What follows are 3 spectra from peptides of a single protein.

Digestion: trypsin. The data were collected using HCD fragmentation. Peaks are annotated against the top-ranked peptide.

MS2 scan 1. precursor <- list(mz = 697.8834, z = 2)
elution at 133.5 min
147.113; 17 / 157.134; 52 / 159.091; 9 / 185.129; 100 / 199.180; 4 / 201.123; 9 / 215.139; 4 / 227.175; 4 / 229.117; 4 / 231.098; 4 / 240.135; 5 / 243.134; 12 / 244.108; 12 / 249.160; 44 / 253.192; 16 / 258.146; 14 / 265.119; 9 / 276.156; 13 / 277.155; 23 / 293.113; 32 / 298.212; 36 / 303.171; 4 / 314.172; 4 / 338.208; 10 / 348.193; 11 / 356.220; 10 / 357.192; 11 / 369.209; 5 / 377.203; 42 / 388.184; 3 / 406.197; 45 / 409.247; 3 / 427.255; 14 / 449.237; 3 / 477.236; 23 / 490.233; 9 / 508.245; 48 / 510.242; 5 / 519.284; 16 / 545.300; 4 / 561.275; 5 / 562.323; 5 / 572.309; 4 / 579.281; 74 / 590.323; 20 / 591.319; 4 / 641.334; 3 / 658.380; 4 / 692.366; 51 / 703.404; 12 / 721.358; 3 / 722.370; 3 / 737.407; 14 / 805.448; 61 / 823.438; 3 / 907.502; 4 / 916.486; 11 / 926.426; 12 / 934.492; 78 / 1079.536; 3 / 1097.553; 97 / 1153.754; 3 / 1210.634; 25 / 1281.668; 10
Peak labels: 147.113 [y1] | 276.156 [y2] | 377.203 [y3] | 508.245 [y4] | 579.281 [y5] | 692.366 [y6] | 805.448 [y7] | 934.492 [y8] | 1097.553 [y9] | 1210.634 [y10] | 1281.668 [y11] | 185.129 [b2] | 298.212 [b3] | 590.323 [b5] | 703.404 [b6] | 258.146 [y2-H2O] | 490.233 [y4-H2O] | 561.275 [y5-H2O] | 916.486 [y8-H2O] | 1079.536 [y9-H2O] | 572.309 [b5-H2O] | 157.134 [a2] | 562.323 [a5] | 199.180 [int. LL-CO] | 215.139 [int. EL-CO] | 227.175 [int. LL] | 231.098 [int. TE] | 243.134 [int. EL] | 249.160 [int. IY-CO] | 265.119 [int. YE-CO] | 277.155 [int. IY] | 293.113 [int. YE] | 338.208 [int. ELL-H2O] | 348.193 [int. AIY] | 356.220 [int. ELL] | 388.184 [int. IYE-H2O] | 406.197 [int. IYE] | 427.255 [int. ELLA] | 477.236 [int. AIYE] | 519.284 [int. IYEL]
Top hit: LAIYELLAMTEK
Confidence: confident, 99%

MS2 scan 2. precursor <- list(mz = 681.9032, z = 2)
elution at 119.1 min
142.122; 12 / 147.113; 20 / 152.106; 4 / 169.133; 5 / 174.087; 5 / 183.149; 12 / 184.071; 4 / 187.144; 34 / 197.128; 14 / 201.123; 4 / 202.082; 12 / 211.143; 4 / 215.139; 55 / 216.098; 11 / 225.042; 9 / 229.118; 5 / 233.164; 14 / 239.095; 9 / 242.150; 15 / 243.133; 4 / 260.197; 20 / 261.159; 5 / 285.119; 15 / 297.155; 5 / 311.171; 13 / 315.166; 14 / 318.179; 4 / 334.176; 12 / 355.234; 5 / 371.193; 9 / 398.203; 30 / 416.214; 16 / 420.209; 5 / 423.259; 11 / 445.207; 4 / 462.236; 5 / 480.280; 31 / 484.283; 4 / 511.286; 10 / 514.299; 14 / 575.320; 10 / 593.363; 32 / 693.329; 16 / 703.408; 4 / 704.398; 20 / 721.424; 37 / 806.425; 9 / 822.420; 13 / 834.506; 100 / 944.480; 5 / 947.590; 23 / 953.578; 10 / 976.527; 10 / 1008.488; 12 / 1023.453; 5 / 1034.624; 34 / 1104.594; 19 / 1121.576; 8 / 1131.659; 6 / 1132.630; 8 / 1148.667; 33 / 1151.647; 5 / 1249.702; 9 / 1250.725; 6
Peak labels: 147.113 [y1] | 260.197 [y2] | 423.259 [y3] | 480.280 [y4] | 593.363 [y5] | 721.424 [y6] | 834.506 [y7] | 947.590 [y8] | 1034.624 [y9] | 1148.667 [y10] | 1249.702 [y11] | 215.139 [b2] | 416.214 [b4] | 704.398 [y6-NH3] | 197.128 [b2-H2O] | 311.171 [b3-H2O] | 398.203 [b4-H2O] | 511.286 [b5-H2O] | 187.144 [a2] | 174.087 [int. NS-CO] | 184.071 [int. NS-H2O] | 201.123 [int. SI] | 202.082 [int. NS] | 216.098 [int. TN] | 242.150 [int. IQ] | 297.155 [int. NSI-H2O] | 315.166 [int. NSI] | 334.176 [int. LGY] | 355.234 [int. IIQ] | 462.236 [int. QLGY]
Top hit: LTNSIIQLGYLK
Confidence: confident, 99%

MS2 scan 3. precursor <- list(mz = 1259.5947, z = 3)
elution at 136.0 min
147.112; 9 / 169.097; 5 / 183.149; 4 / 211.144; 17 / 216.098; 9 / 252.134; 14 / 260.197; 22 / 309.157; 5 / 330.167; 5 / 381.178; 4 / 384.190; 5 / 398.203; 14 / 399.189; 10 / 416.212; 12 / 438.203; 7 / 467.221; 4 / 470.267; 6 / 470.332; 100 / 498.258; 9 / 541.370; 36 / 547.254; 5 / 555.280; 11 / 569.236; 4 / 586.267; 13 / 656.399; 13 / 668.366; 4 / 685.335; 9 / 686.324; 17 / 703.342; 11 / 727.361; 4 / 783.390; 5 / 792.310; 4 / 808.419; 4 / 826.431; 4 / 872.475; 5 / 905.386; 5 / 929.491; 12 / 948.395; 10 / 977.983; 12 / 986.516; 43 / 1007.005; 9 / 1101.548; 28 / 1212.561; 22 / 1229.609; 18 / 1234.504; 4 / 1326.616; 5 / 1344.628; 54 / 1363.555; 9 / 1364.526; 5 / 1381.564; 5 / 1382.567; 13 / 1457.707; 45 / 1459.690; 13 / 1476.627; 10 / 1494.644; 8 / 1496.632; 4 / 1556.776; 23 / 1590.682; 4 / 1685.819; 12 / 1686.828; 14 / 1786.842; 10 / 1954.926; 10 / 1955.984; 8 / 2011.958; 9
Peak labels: 147.112 [y1] | 260.197 [y2] | 470.332 [y4] | 541.370 [y5] | 656.399 [y6] | 872.475 [y8] | 929.491 [y9] | 986.516 [y10] | 1101.548 [y11] | 1229.609 [y12] | 1344.628 [y13] | 1457.707 [y14] | 1556.776 [y15] | 1685.819 [y16] | 1786.842 [y17] | 977.983 [y19(2+)] | 2011.958 [y20] | 416.212 [b4] | 547.254 [b5] | 703.342 [b7] | 1234.504 [b12] | 1381.564 [b13] | 1494.644 [b14] | 1212.561 [y12-NH3] | 1326.616 [y13-H2O] | 398.203 [b4-H2O] | 399.189 [b4-NH3] | 586.267 [b6-H2O] | 685.335 [b7-H2O] | 686.324 [b7-NH3] | 1363.555 [b13-H2O] | 1364.526 [b13-NH3] | 1476.627 [b14-H2O] | 1590.682 [b15-NH3] | 169.097 [int. PA] | 183.149 [int. PI-CO] | 211.144 [int. PI] | 216.098 [int. NT] | 330.167 [int. TEV] | 498.258 [int. PATEV] | 1686.828 [y16 iso1]
Top hit: SLNTMGVGDEDDFILSAGPATEVIDQDGGSEDAPIIK
Confidence: confident, 99%

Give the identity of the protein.
Type IV-A pilus assembly ATPase PilB (B9G79_11295, A0A1Z3N9H4, Bdellovibrio bacteriovorus).

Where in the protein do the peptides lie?
LTNSIIQLGYLK (35-46), SLNTMGVGDEDDFILSAGPATEVIDQDGGSEDAPIIK (148-184), LAIYELLAMTEK (503-514).

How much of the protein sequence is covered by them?
61 out of 566 residues (11%).